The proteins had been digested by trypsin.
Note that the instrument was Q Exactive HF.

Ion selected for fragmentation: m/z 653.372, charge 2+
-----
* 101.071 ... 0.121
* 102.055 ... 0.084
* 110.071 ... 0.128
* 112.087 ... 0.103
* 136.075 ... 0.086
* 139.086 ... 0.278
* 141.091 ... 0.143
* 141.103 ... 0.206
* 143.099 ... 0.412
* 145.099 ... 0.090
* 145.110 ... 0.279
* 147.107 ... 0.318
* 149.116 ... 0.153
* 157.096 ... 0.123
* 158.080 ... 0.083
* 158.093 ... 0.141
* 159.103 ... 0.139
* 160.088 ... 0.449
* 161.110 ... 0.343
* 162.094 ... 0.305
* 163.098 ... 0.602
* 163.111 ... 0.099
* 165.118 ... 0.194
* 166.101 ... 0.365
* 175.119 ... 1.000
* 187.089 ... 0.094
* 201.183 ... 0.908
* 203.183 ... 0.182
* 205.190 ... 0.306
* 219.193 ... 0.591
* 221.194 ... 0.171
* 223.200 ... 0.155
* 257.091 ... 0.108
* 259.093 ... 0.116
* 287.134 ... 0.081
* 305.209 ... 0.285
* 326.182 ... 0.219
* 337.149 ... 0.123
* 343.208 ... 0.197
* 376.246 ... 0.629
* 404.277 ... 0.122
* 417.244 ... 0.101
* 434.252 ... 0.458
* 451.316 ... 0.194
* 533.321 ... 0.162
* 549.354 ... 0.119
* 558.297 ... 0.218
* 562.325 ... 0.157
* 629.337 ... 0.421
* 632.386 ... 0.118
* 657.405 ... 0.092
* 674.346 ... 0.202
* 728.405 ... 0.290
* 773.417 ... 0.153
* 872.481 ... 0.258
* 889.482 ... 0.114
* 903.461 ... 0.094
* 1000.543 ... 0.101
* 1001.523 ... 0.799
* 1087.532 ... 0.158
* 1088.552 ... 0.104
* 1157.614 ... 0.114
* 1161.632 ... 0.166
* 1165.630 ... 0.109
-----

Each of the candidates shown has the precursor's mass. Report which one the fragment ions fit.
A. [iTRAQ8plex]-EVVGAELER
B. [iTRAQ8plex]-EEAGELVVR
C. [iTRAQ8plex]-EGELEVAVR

A, which is [iTRAQ8plex]-EVVGAELER. Compare the matched b and y ions: 9 for A, 3 for B and 3 for C.

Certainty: confident, 99%
Ions assigned: 175.119 y1, 434.252 b1, 305.209 tag ion, 872.481 y8, 674.346 y6, 533.321 b2, 773.417 y7, 158.093 y1-NH3, 632.386 b3, 889.482 b6, 112.087 imm. R-NH3, 417.244 y3, 102.055 imm. E, 287.134 y2-NH3